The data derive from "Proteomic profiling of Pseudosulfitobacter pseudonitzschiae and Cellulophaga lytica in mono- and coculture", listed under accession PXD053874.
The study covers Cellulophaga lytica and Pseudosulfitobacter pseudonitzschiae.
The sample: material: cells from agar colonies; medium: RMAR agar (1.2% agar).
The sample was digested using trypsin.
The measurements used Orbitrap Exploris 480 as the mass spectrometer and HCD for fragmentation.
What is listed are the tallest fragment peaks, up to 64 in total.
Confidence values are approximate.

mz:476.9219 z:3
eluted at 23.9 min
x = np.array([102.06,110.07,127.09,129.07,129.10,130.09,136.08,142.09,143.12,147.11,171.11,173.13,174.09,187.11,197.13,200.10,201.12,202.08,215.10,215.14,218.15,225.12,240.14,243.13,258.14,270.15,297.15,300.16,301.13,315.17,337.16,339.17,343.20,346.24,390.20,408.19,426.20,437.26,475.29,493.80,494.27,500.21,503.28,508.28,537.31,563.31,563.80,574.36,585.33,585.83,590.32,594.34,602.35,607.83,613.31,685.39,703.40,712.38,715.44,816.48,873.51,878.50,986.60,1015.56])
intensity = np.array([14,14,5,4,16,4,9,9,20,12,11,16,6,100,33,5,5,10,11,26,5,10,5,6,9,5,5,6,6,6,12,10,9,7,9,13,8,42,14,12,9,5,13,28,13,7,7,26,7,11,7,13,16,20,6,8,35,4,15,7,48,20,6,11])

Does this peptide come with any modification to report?
No modification to report.

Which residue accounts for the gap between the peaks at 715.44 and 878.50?
The gap is 163.06, which matches tyrosine (Y), residue mass 163.06.

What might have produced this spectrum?
1. DVAQHYIVLNEK (confident)

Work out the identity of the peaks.
147.11 is y_1 | 390.20 is y_3 | 503.28 is y_4 | 602.35 is y_5 | 715.44 is y_6 | 878.50 is y_7 | 1015.56 is y_8 | 508.28 is y_8²⁺ | 607.83 is y_10²⁺ | 215.10 is b_2 | 129.10 is y_1-H2O | 130.09 is y_1-NH3 | 585.33 is y_5-NH3 | 563.31 is y_9-H2O²⁺ | 563.80 is y_9-NH3²⁺ | 187.11 is a_2 | 258.14 is a_3 | 337.16 is int(AQH) | 102.06 is immonium E | 110.07 is immonium H | 136.08 is immonium Y
Likely co-fragmented peptide: ELNSIGLEVEKAK [z=3] - 218.15 is y_2 | 243.13 is b_2 | 346.24 is y_3 | 475.29 is y_4 | 574.36 is y_5 | 703.40 is y_6 | 873.51 is y_8